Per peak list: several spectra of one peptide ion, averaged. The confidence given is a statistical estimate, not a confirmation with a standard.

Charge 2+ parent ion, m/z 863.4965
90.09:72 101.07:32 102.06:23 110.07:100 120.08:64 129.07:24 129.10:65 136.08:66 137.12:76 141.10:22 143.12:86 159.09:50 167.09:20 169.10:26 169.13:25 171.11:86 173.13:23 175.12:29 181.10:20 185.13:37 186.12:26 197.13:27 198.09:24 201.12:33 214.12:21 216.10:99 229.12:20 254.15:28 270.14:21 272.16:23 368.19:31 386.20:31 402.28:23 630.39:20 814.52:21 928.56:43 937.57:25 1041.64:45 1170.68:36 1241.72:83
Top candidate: AVTNVAELNALVERVK
Est. probability: 99%
Mods: none; Calculated mass: 1724.9785 Da; Bond coverage: 10 of 15
Annotation:
102.06,immonium E
129.10,y(1)-H2O
143.12,a(2)
171.11,b(2)
254.15,b(3)-H2O
272.16,b(3)
368.19,b(4)-H2O
386.20,b(4)
402.28,y(3)
630.39,y(5)
814.52,y(7)
928.56,y(8)
1041.64,y(9)
1170.68,y(10)
1241.72,y(11)

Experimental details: Species of origin: Escherichia coli. Which fragmentation method? HCD.